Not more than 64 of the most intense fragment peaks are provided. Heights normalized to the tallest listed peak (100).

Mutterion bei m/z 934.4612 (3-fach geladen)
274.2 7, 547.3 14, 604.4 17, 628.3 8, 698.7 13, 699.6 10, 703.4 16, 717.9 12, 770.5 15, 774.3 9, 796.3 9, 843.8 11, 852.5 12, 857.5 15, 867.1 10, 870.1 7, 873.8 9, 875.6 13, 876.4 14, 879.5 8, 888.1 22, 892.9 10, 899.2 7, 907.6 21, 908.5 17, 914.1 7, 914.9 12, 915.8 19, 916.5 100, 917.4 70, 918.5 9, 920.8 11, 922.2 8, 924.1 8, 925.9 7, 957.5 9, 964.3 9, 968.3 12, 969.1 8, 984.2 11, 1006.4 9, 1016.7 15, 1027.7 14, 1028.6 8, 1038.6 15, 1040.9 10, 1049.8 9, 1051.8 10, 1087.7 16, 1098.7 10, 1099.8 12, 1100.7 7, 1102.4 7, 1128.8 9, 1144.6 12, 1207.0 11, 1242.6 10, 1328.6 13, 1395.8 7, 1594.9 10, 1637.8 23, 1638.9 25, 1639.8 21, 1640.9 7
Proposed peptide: SDAVAAIAASVAANDMTGFYTAVGTWLK
Match probability: 0.99
Calculated mass: 2800.3742 Da | Precursor error: -4.4 ppm | Matched intensity: 29% | Measured neutral mass: 2800.362 Da
Fragment annotation:
- b3, 274.2
- y4, 547.3
- y5, 604.4
- b7, 628.3
- y6, 703.4
- b9, 770.5
- y15²⁺, 852.5
- b10, 857.5
- y8, 875.6
- y16²⁺, 888.1
- b20²⁺ or y18-H2O²⁺, 964.3
- y19²⁺, 1016.7
- b12, 1027.7
- b12 13C, 1028.6
- y9, 1038.6
- y21²⁺, 1087.7
- b13, 1098.7
- b23²⁺, 1099.8
- y11, 1242.6
- b27²⁺, 1328.6

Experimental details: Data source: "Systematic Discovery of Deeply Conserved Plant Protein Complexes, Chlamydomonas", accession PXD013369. The material is from Chlamydomonas reinhardtii. Co-fractionation mass spectrometry (CF-MS) of Chlamydomonas reinhardtii native protein extracts, used to find conserved plant protein complexes. Whole-organism extract of strain UTEX 90 was separated by size exclusion and by ion exchange chromatography. An attempted nuclear extract of the cell-wall-less strain UTEX 2337 was separated by size exclusion. Each fraction was analysed by LC-MS/MS. Experimental condition: run type: fraction series; strain: UTEX 2337 (cell wall-less); material: whole cells; extract: nuclear extract (CelLytic PN kit); method: size exclusion fractionation (BioSep-SEC-s4000), Orbitrap Fusion; fraction: 34. Digestion: trypsin. MS2 resolution: low (0.5 m/z tolerance).